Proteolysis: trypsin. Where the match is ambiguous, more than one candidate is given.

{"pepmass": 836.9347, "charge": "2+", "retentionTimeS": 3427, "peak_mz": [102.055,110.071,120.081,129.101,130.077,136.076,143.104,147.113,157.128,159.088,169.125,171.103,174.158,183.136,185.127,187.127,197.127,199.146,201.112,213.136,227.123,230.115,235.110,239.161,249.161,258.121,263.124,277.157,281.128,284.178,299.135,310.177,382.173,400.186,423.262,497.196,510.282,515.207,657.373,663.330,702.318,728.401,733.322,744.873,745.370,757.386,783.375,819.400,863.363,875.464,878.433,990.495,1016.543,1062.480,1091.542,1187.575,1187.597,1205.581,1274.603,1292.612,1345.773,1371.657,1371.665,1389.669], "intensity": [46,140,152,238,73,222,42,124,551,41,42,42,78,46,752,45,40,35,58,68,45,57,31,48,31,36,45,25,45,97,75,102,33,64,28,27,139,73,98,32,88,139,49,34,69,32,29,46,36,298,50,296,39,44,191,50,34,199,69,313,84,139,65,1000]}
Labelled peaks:
m/z 147.113: y1 +K
m/z 310.177: y2 +Y
m/z 423.262: y3 +L
m/z 657.373: y5 +FS
m/z 728.401: y6 +A
m/z 875.464: y7 +F
m/z 990.495: y8 +D
m/z 1091.542: y9 +T
m/z 1205.581: y10 +N
m/z 1292.612: y11 +S
m/z 1389.669: y12 +P
m/z 744.873: y13^2 +V
m/z 185.127: b2 +AI
m/z 129.101: y1-H2O
m/z 1187.575: y10-H2O
m/z 1274.603: y11-H2O
m/z 1371.657: y12-H2O
m/z 197.127: VP internal
m/z 235.110: FS internal
m/z 249.161: LY-CO internal
m/z 277.157: LY internal
m/z 299.135: PSN internal
m/z 400.186: PSNT internal
m/z 515.207: PSNTD internal
m/z 120.081: immonium F
m/z 136.076: immonium Y
Matches:
* AIVPSNTDFAFSLYK: very high
Modifications: none | Elemental formula: C79H117N17O23 | Theoretical neutral mass: 1671.8508 Da | Precursor error: +2.4 ppm | Intensity explained: 65% | Bonds covered: 12 of 14 | Cleavage: one end was not made by the enzyme